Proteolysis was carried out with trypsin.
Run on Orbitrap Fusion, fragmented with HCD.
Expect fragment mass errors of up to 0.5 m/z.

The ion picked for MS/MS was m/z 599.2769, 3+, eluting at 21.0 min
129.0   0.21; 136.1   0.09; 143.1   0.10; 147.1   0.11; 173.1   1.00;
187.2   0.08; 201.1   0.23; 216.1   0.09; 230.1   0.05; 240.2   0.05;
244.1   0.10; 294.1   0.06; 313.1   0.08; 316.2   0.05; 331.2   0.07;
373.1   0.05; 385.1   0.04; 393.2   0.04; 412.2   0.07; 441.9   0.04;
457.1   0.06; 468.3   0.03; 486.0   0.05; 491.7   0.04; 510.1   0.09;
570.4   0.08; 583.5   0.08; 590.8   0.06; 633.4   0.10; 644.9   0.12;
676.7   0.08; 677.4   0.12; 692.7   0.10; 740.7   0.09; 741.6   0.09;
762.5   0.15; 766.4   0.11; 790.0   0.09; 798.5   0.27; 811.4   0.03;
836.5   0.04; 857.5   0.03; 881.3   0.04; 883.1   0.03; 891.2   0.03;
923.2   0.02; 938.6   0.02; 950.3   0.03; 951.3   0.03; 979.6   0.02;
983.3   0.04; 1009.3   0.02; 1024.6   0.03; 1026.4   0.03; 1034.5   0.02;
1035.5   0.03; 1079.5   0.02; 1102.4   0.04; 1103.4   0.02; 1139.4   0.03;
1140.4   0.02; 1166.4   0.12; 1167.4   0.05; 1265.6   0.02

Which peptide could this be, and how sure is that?
SLDGASVSENHEIYM[Oxidation]K
Certainty: confident, 99%

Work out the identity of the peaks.
129.0 [y1-H2O], 136.1 [Y immonium], 147.1 [y1], 173.1 [a2], 187.2 [b4²⁺], 201.1 [b2], 294.1 [y2], 316.2 [b3], 373.1 [b4], 457.1 [y3], 633.4 [y10²⁺], 676.7 [y11²⁺], 740.7 [y13²⁺], 798.5 [y14²⁺], 836.5 [y6], 950.3 [y7], 1166.4 [y9], 1167.4 [y9+i], 1265.6 [y10]

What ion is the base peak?
What appears at m/z 173.1 is a2, namely the first 2 residues (SL), charge 1+, minus CO.

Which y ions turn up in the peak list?
y1, y2, y3, y6, y7, y9, y10, y11, y13 and y14.

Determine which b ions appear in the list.
b2, b3 and b4.